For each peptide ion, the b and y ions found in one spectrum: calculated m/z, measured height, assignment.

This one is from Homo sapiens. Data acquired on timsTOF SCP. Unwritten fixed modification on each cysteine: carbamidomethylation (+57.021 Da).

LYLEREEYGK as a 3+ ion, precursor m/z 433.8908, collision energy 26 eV
367.198:10000 = y3
391.196:6665 = y6 2+
455.717:9287 = y7 2+
512.259:8730 = y8 2+
593.791:7539 = y9 2+
625.283:6904 = y5
781.384:6509 = y6
910.427:4524 = y7
1023.511:6826 = y8

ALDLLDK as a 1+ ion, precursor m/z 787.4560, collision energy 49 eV
262.140:3984 = y2
300.155:10000 = b3
375.224:2869 = y3
413.239:3386 = b4
488.308:4900 = y4
526.324:3665 = b5
603.335:2590 = y5
641.350:3347 = b6
716.419:1992 = y6

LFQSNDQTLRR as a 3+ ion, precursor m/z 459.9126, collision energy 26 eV
273.180:7222 = y4 2+
337.209:5498 = y5 2+
495.260:6279 = y8 2+
545.352:3057 = y4
559.289:10000 = y9 2+
632.823:5278 = y10 2+
673.410:2333 = y5

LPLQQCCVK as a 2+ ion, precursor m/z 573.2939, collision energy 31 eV
406.212:10000 = y3
566.242:9248 = y4
694.301:9873 = y5
740.376:7002 = b6
822.360:8877 = y6
935.444:5625 = y7

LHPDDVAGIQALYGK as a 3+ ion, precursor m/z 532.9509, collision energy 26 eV
251.150:2233 = b2
340.192:3396 = y6 2+
367.198:1636 = y3
396.734:3049 = y7 2+
403.196:2893 = b8 2+
480.282:3679 = y4
523.767:2264 = b10 2+
551.319:3396 = y5
559.285:598 = b11 2+
578.257:2013 = b5
673.851:2925 = y13 2+
677.325:2673 = b6
679.377:6006 = y6
748.362:5532 = b7
792.461:1447 = y7
805.384:10000 = b8
849.483:2861 = y8
918.468:1824 = b9
920.520:2075 = y9
1019.588:1824 = y10

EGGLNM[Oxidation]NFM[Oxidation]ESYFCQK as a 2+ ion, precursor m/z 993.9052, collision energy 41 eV
357.177:10000 = b4
435.202:9805 = y3
582.270:6470 = y4
618.255:9214 = b6
745.334:8037 = y5
832.366:2255 = y6
1108.444:3235 = y8

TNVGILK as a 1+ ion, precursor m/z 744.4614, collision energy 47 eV
260.197:6250 = y2
315.166:4019 = b3
372.188:6338 = b4
373.281:9556 = y3
430.302:8838 = y4
485.272:10000 = b5
529.371:6875 = y5
598.356:9375 = b6
643.414:2769 = y6

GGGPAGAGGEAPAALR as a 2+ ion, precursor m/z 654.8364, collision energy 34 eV
340.162:4734 = b5
397.183:5068 = b6
468.220:3467 = b7
525.242:6001 = b8
527.330:6265 = y5
598.367:3601 = y6
782.343:4399 = b11
784.431:5801 = y8
841.453:8066 = y9
912.490:4399 = y10
969.511:10000 = y11
1040.548:2000 = y12

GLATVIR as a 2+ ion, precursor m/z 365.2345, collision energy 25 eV
288.203:3267 = y2
387.271:9663 = y3
488.319:10000 = y4
559.356:7607 = y5
672.440:3301 = y6

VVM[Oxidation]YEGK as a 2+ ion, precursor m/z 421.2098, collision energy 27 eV
204.134:3940 = y2
333.177:8999 = y3
346.180:2825 = b3
496.240:6177 = y4
643.276:10000 = y5
742.344:9648 = y6

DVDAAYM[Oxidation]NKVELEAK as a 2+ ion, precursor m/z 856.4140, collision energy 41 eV
330.130:10000 = b3
347.193:5503 = y3
401.167:6514 = b4
460.277:4771 = y4
472.204:7983 = b5
589.319:5688 = y5
635.267:8442 = b6
688.388:6606 = y6
782.303:4128 = b7
816.483:5596 = y7
1077.561:3027 = y9
1365.635:2018 = b12

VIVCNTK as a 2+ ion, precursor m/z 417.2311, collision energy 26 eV
248.160:5664 = y2
362.203:4631 = y3
522.234:9561 = y4
621.302:8530 = y5
734.387:10000 = y6

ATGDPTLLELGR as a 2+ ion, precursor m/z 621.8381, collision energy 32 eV
345.140:6904 = b4
345.224:10000 = y3
474.267:6509 = y4
587.351:3809 = y5
656.325:5952 = b7
700.435:2460 = y6
769.409:5796 = b8
801.483:3491 = y7
898.452:5239 = b9
898.536:5161 = y8
1013.563:1587 = y9
1070.584:3650 = y10
1171.632:1904 = y11